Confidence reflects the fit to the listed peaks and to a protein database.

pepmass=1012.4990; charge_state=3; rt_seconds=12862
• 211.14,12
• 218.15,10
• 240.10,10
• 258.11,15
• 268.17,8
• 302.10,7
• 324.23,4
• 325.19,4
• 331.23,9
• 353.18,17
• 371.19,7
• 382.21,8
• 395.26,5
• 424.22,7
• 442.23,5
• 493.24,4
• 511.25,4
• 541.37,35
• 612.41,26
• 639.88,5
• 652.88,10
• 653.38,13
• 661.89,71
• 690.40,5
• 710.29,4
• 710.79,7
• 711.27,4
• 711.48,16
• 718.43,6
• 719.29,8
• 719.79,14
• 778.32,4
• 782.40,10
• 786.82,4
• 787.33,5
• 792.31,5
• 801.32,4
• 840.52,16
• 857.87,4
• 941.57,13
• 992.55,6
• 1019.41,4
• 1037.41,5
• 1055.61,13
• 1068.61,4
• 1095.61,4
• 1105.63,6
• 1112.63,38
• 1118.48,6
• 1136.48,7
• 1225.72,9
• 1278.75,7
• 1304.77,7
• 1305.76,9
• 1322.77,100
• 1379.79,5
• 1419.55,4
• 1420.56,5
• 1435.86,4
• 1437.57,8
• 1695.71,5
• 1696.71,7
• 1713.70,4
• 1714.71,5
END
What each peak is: [(218.15, "y2 +AK"), (331.23, "y3 +I"), (541.37, "y5 +PI"), (612.41, "y6 +A"), (711.48, "y7 +V"), (840.52, "y8 +E"), (941.57, "y9 +T"), (1055.61, "y10 +N"), (1112.63, "y11 +G"), (1225.72, "y12 +L"), (1322.77, "y13 +P"), (661.89, "y13++"), (1435.86, "y14 +L"), (718.43, "y14++"), (258.11, "b2 +EQ"), (371.19, "b3 +L"), (442.23, "b4 +A"), (1037.41, "b10"), (1136.48, "b11 +V"), (1437.57, "b14 +GED"), (1713.70, "b16 +YL"), (1095.61, "y11-NH3"), (1304.77, "y13-H2O"), (652.88, "y13-H2O++"), (653.38, "y13-NH3++"), (240.10, "b2-H2O"), (353.18, "b3-H2O"), (424.22, "b4-H2O"), (511.25, "b5-H2O"), (1019.41, "b10-H2O"), (1118.48, "b11-H2O"), (1419.55, "b14-H2O"), (1695.71, "b16-H2O"), (211.14, "int LP"), (268.17, "int PLG"), (302.10, "int GED"), (324.23, "int LPL"), (382.21, "int PLGN"), (395.26, "int APII"), (1305.76, "y13-H2O iso1"), (1420.56, "b14-H2O iso1"), (1696.71, "b16-H2O iso1"), (1714.71, "b16 iso1")]
Call: EQLASLGGEVVGEDYLPLGNTEVAPIIAK + an iron(III) ion in place of three protons (+52.911 Da) (site open) (good, 90%)

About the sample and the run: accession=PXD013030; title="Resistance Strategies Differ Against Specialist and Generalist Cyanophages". Sample details: organism: Synechococcus; treatment: cyanophage infection. Proteins were digested with trypsin. Data were collected with HCD fragmentation on Q Exactive.